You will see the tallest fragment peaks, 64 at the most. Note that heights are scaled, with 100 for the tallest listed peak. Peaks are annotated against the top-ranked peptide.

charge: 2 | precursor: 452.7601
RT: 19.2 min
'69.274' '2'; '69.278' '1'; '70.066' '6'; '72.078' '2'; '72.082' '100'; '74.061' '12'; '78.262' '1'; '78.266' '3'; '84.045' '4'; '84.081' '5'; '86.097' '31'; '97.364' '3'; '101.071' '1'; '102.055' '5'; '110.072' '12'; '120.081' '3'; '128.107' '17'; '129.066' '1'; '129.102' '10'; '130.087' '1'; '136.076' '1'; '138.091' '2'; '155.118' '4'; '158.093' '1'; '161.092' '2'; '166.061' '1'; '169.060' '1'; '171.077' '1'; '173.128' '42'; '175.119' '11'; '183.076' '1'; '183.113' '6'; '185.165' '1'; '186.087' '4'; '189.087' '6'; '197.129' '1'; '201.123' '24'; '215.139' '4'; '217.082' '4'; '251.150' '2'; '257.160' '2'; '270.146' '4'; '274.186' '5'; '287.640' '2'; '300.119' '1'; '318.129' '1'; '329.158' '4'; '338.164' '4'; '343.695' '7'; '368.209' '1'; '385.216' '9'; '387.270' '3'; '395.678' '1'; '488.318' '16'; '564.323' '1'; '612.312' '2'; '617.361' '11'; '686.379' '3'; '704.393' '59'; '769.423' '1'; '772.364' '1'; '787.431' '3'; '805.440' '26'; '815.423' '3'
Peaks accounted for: 175.12 = y1+ | 274.19 = y2+ | 387.27 = y3+ | 488.32 = y4+ | 617.36 = y5+ | 704.39 = y6+ | 805.44 = y7+ | 201.12 = b2+ | 158.09 = y1-NH3+ | 257.16 = y2-NH3+ | 686.38 = y6-H2O+ | 343.70 = y6-H2O++ | 787.43 = y7-H2O+ | 183.11 = b2-H2O+ | 270.15 = b3-H2O+ | 173.13 = a2+ | 161.09 = internal TS-CO | 171.08 = internal TS-H2O | 189.09 = internal TS | 197.13 = internal TI-H2O | 215.14 = internal TI | 217.08 = internal SE | 300.12 = internal TSE-H2O | 318.13 = internal TSE | 72.08 = immonium V | 74.06 = immonium T | 84.05 = immonium E-H2O | 86.10 = immonium L/I | 102.06 = immonium E
Top candidate: VTSETIVR, probability 99%
Mods: none
Formula: C38H69N11O14
Precursor mass error: +3.4 ppm
Matched intensity: 77%
Bonds covered: 7 of 7
Source protein: Periplasmic solute binding protein (Pden_1259, A1B1H0)
Residues: 289-296
Measured neutral mass: 903.506 Da

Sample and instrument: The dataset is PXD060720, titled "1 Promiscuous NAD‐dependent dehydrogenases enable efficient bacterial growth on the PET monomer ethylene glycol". Organism: Paracoccus denitrificans SD1. Conditions of this sample: material: cells. Digestion of the proteins employed trypsin. Mass spectrometer Orbitrap Exploris 480, fragmentation HCD.